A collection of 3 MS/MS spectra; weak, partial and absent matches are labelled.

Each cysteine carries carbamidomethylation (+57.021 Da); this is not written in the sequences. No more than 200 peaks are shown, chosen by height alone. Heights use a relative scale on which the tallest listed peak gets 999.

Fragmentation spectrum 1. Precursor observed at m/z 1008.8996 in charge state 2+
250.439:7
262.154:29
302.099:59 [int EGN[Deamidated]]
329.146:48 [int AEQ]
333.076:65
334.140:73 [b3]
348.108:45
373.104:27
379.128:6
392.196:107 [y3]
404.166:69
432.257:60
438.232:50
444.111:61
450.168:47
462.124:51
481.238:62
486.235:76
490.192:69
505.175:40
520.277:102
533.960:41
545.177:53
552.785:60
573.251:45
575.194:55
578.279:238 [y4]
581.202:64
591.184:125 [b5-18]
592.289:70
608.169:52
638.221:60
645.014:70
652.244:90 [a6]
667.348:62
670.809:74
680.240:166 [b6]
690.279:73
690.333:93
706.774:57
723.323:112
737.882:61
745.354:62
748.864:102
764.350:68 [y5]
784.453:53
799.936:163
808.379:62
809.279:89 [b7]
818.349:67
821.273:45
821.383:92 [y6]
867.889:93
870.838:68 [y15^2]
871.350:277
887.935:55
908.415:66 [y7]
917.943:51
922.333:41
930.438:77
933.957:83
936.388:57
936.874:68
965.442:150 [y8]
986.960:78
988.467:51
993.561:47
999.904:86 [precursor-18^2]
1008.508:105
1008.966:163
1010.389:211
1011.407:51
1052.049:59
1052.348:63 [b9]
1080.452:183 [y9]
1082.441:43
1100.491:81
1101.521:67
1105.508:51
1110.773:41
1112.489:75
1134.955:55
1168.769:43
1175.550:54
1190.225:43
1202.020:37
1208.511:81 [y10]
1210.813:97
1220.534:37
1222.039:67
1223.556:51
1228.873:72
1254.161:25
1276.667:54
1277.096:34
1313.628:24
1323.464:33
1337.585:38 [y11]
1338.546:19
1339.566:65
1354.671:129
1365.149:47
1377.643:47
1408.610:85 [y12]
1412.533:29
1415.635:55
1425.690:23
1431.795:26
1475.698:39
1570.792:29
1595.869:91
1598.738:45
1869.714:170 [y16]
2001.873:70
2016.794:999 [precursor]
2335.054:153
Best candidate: FEGN[Deamidated]CAEQDGSGWWMNK [0.98]
Theoretical neutral mass: 2015.7778 Da; Backbone bonds with an ion: 13 of 16; Measured neutral mass: 2015.785 Da

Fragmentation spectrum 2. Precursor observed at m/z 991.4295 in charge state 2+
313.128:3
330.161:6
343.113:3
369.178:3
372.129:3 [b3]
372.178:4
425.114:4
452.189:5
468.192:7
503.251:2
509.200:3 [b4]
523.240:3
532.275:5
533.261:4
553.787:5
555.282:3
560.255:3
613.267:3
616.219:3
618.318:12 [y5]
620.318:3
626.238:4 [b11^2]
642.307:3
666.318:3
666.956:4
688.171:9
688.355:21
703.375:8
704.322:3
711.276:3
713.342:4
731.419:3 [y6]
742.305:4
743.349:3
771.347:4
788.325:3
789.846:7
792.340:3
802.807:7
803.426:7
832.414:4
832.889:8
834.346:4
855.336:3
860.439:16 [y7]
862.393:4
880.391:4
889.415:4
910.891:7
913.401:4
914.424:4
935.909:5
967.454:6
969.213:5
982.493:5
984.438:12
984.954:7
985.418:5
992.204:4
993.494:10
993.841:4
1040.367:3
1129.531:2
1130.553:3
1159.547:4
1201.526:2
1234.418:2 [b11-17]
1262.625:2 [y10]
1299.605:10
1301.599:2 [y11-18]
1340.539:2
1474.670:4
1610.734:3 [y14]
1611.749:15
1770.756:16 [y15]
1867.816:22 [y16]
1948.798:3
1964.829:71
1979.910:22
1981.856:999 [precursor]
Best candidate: NPCHN[Ammonia-loss]GGLCEEISQEVR [0.30]
Measured neutral mass: 1980.844 Da

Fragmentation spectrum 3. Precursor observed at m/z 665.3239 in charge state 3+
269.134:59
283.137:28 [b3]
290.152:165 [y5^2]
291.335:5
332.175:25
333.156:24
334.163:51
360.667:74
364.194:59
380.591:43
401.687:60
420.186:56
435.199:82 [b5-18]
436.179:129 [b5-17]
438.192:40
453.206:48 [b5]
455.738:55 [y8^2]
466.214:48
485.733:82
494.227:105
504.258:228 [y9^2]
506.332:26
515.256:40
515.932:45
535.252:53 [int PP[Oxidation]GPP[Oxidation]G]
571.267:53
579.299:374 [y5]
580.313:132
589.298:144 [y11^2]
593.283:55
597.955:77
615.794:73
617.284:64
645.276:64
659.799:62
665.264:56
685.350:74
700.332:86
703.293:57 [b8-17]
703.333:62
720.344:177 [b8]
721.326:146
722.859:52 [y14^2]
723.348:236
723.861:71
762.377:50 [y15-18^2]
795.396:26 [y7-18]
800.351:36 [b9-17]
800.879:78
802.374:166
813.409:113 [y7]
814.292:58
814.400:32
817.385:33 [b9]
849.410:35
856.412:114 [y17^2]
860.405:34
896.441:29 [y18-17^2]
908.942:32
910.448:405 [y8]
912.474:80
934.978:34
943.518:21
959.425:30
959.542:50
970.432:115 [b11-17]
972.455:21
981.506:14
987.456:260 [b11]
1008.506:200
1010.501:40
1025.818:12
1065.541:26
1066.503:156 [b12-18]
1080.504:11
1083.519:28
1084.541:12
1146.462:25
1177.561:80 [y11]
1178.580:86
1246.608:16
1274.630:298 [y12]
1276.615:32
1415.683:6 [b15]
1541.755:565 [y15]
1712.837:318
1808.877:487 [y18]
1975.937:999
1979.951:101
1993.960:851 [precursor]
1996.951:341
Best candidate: QGPP[Oxidation]GPP[Oxidation]GPP[Oxidation]GPPSFP[Oxidation]GPHR [0.70]
Measured neutral mass: 1992.950 Da

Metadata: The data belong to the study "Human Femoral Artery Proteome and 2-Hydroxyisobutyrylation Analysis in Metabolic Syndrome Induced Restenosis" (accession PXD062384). The sample under study is from Homo sapiens. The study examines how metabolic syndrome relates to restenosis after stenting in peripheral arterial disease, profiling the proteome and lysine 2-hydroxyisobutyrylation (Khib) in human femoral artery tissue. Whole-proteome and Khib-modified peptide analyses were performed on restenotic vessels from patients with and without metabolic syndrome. Digested with trypsin. The spectra were recorded on timsTOF Pro. The software merged each recognised isotope cluster into one peak at charge 1.